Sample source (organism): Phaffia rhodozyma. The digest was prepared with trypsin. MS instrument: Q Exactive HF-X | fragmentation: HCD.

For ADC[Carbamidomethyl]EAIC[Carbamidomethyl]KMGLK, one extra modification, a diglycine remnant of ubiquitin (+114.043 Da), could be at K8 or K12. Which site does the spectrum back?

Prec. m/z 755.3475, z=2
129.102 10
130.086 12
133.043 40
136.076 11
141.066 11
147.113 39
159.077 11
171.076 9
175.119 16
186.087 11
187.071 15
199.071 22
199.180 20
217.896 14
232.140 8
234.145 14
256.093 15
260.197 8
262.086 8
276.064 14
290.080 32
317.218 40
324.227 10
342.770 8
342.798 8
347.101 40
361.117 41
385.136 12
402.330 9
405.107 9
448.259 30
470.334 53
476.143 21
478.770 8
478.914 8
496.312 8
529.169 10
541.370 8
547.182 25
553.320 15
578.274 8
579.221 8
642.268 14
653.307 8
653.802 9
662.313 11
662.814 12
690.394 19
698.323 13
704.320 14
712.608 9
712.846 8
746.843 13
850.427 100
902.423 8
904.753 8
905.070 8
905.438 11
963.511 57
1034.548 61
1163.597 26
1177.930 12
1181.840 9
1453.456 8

So it is K8: ADC[Carbamidomethyl]EAIC[Carbamidomethyl]K[GG]MGLK. Compatible with y1 at 147.113, y3 at 317.218 and y4 at 448.259: K8. Not compatible: K12.

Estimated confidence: firm
Interpreted peaks: 147.11 (y1) | 260.20 (y2) | 317.22 (y3) | 448.26 (y4) | 690.39 (y5) | 850.43 (y6) | 963.51 (y7) | 1034.55 (y8) | 1163.60 (y9) | 662.31 (y10++) | 187.07 (b2) | 347.10 (b3) | 476.14 (b4) | 547.18 (b5) | 129.10 (y1-H2O) | 130.09 (y1-NH3) | 653.31 (y10-H2O++) | 653.80 (y10-NH3++) | 529.17 (b5-H2O) | 159.08 (a2) | 262.09 (int C[Carbamidomethyl]E-CO) | 276.06 (int DC[Carbamidomethyl]) | 290.08 (int C[Carbamidomethyl]E) | 361.12 (int C[Carbamidomethyl]EA) | 405.11 (int DC[Carbamidomethyl]E) | 133.04 (Imm-C(cam)) | 662.81 (y10++ isotope)